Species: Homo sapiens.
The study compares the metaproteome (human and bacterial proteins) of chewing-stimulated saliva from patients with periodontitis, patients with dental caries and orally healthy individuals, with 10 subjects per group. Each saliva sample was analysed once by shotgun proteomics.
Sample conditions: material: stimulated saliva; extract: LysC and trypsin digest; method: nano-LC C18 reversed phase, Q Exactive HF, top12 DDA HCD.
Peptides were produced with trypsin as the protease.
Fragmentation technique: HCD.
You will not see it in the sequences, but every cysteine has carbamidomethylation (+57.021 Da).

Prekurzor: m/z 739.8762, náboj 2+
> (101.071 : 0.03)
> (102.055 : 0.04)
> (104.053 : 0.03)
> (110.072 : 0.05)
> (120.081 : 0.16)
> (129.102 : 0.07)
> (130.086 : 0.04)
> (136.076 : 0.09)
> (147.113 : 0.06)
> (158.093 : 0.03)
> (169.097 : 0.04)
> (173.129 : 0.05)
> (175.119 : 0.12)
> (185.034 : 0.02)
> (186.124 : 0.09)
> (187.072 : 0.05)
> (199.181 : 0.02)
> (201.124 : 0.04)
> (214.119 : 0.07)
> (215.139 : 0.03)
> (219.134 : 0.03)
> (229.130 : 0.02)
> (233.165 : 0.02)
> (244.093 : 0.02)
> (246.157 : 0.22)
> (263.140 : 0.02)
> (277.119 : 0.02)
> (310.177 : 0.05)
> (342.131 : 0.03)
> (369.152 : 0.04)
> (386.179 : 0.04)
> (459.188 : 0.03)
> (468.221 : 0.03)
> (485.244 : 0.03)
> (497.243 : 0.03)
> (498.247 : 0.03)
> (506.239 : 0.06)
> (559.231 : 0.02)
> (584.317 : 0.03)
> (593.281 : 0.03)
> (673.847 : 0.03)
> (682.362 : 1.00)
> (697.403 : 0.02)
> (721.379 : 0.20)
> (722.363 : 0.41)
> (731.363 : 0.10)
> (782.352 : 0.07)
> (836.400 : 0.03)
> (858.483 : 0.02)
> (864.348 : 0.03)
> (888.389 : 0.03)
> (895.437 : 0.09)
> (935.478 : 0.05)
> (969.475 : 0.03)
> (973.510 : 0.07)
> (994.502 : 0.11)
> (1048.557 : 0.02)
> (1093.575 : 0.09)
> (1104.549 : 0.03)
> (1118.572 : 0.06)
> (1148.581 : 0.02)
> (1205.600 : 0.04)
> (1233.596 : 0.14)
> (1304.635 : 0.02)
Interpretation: DNRVVLFEMEAR
Conf.: near certain
Competing matches: none
Modifications: none | Precursor error: +2.1 ppm | Explained intensity: 58% | Cleavages seen: 9 of 11 | From protein: Copine-3 (CPNE3, O75131) | Species: Homo sapiens | Measured neutral mass: 1477.738 Da
Annotated peaks:
m/z 102.055: imm. E
m/z 104.053: imm. M
m/z 120.081: imm. F
m/z 158.093: y1-NH3
m/z 175.119: y1
m/z 229.130: y2-NH3
m/z 246.157: y2
m/z 277.119: internal-FE
m/z 369.152: b3-NH3
m/z 386.179: b3
m/z 468.221: b4-NH3
m/z 485.244: b4
m/z 506.239: y4
m/z 584.317: b5
m/z 673.847: y11-NH3 2+
m/z 682.362: y11 2+
m/z 697.403: b6
m/z 731.363: parent-NH3 2+
m/z 782.352: y6
m/z 895.437: y7
m/z 973.510: b8
m/z 994.502: y8
m/z 1093.575: y9
m/z 1104.549: b9
m/z 1205.600: a10
m/z 1233.596: b10
m/z 1304.635: b11